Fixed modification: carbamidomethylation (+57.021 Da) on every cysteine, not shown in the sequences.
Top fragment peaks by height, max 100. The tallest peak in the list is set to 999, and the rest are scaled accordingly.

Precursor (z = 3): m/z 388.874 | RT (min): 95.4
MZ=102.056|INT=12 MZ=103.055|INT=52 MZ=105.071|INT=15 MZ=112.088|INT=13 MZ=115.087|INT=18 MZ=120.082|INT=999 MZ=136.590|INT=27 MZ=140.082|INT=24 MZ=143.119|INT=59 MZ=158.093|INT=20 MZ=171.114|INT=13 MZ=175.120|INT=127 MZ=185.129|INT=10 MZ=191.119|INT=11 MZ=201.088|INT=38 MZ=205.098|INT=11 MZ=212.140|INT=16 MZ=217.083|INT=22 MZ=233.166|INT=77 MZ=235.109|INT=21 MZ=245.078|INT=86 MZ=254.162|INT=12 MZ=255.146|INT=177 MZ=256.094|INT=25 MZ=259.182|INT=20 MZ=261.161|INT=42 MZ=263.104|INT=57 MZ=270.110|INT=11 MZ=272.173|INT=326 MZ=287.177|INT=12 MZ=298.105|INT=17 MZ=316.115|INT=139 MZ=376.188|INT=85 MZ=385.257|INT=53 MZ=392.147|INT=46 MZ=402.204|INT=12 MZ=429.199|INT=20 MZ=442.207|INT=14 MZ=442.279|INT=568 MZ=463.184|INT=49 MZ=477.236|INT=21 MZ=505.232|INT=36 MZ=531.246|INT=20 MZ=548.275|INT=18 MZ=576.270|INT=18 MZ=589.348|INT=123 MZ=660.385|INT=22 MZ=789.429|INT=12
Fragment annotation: y(1) +R 175.120; y(2) +P 272.173; y(2)++ 136.590; y(3) +L 385.257; y(4) +G 442.279; y(5) +F 589.348; y(6) +A 660.385; y(7) +Q(deam) 789.429; b(2) +LF 261.161; b(3) +D 376.188; b(4) +Q(deam) 505.232; b(5) +A 576.270; y(1)-NH3 158.093; y(2)-H2O 254.162; y(2)-NH3 255.146; a(2) 233.166; a(4) 477.236; a(5) 548.275; internal-GL-CO 143.119; internal-GL 171.114; internal-Q(deam)A 201.088; internal-FG 205.098; internal-DQ(deam)-CO 217.083; internal-FD-CO 235.109; internal-DQ(deam) 245.078; internal-FD 263.104; internal-DQ(deam)A 316.115; internal-FDQ(deam) 392.147; internal-FDQ(deam)A 463.184; imm. R-NH3 112.088; imm. F 120.082
Peptide candidates: {"LFDQ(deam)AFGLPR": "99%"}
PTMs: deamidation on Q4
Theoretical neutral mass: 1163.5975 Da
Share of listed intensity explained: 92%
Bond coverage: 8 of 9
Protein: Heat shock protein beta-1 (HSPB1, P04792)
Location: 28-37
Protein's organism: Homo sapiens
Observed mass: 1163.600 Da
Residues whose order the peaks leave open: L1-F2

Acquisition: Source organism: Homo sapiens. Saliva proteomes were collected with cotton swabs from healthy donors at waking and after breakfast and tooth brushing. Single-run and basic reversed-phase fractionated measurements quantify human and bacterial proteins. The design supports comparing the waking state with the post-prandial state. Recorded for this sample: material: saliva; clinical group: healthy; fraction: 8. For digestion, trypsin was used. The data were collected using HCD fragmentation.